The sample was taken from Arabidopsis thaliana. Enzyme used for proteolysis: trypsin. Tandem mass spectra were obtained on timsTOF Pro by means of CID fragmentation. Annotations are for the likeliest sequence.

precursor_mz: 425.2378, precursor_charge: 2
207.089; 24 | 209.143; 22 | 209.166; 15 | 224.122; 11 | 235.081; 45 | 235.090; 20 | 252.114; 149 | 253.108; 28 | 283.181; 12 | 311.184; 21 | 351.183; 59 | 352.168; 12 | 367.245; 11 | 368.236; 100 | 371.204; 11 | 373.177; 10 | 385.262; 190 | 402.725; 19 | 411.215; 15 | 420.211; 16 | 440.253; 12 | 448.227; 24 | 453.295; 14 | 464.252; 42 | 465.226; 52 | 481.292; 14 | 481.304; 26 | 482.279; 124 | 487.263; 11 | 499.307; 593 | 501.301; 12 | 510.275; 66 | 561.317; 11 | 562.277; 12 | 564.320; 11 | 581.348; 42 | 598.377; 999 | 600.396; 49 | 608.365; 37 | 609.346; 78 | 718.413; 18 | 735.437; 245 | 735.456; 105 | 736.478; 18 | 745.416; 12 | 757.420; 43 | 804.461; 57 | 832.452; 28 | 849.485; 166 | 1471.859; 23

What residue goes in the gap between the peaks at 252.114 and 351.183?
With a residue mass of 99.068, valine (V) matches the gap of 99.069.

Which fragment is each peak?
385.262 y3; 499.307 y4; 598.377 y5; 735.437 y6; 252.114 b2; 351.183 b3; 465.226 b4; 562.277 b5; 368.236 y3-NH3; 481.292 y4-H2O; 482.279 y4-NH3; 581.348 y5-NH3; 718.413 y6-NH3; 849.485 prec

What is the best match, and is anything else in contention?
(cam)-GHVNPIR
Estimated confidence: probable, 85%

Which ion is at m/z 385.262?
The m/z 385.262 peak is y3, meaning the last 3 residues (PIR), charge 1+.

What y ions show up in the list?
y3, y4, y5 and y6.